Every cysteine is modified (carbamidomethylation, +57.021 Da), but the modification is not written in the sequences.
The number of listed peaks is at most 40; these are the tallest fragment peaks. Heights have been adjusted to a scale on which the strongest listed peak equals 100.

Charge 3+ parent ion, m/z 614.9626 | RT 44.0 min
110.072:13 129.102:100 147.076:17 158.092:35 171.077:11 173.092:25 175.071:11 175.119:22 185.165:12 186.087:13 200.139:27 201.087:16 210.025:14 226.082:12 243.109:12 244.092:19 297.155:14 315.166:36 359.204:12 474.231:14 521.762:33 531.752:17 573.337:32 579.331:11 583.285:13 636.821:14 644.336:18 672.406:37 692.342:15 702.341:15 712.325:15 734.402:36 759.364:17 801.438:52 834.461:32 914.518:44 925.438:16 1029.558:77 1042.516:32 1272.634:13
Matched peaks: y(1) at 175.119; y(5) at 583.285; y(6) at 712.325; y(8) at 925.438; y(9)++ at 531.752; y(11) at 1272.634; y(11)++ at 636.821; b(2) at 201.087; y(1)-NH3 at 158.092; y(12)-NH3++ at 692.342; a(2) at 173.092; imm(H) at 110.072
Likeliest peptide: AENQQPIHNVESYTGR (confidence 90%)
Modifications: none; Calculated monoisotopic mass: 1841.8656 Da; Precursor error: +0.2 ppm; Matched intensity: 22%; Bonds covered: 7 of 15; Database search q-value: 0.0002; Precursor neutral mass: 1841.866 Da

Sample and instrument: Source species: Tenebrio molitor. Experimental condition: material: ovary; time: 1 days post-eclosion. The digest was prepared with trypsin. The measurements used Q Exactive HF as the mass spectrometer and HCD for fragmentation.